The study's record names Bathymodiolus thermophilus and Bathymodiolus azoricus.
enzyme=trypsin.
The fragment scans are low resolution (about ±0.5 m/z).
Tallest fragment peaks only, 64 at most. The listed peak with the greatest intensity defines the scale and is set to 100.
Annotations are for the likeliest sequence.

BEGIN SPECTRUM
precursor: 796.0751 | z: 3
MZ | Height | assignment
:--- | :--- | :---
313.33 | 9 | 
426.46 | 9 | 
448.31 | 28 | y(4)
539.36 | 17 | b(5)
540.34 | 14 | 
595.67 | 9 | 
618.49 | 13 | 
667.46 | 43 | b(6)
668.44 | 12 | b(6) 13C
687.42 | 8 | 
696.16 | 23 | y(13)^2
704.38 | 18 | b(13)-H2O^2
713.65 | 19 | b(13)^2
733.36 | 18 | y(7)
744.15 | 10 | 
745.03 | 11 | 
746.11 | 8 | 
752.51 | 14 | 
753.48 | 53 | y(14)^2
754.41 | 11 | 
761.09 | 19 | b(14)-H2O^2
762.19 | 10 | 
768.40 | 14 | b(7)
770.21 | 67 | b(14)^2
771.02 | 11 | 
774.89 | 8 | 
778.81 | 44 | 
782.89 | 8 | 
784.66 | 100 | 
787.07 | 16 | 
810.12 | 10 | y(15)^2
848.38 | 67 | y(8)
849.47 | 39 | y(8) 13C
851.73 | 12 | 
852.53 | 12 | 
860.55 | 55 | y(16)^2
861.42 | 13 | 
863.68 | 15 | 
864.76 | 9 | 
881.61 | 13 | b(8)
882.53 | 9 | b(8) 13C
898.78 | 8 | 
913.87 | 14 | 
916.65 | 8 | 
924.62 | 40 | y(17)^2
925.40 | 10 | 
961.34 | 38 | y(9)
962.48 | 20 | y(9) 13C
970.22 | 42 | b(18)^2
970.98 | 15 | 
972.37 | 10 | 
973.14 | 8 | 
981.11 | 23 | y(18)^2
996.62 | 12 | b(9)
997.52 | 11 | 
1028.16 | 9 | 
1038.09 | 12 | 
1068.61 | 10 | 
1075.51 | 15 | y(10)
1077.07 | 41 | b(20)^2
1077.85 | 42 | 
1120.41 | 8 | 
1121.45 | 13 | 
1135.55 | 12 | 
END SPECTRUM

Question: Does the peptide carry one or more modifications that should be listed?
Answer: No reportable modification.

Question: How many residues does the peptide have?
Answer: Residue count: 22.

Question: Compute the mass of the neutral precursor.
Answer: 2385.203 Da, calculated as (m/z − 1.00728) × 3.

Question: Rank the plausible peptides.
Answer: IAQLLQTLDSNNNLDDGIDVSK
Est. probability: 99%

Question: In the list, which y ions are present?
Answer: y4, y7, y8, y9, y10, y13, y14, y15, y16, y17 and y18.

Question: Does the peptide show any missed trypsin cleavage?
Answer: None present.

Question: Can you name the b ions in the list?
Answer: b5, b6, b7, b8, b9, b13, b14, b18 and b20.

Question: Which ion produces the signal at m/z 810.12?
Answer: m/z 810.12 is y(15)^2: the last 15 residues (LDSNNNLDDGIDVSK), charge 2+.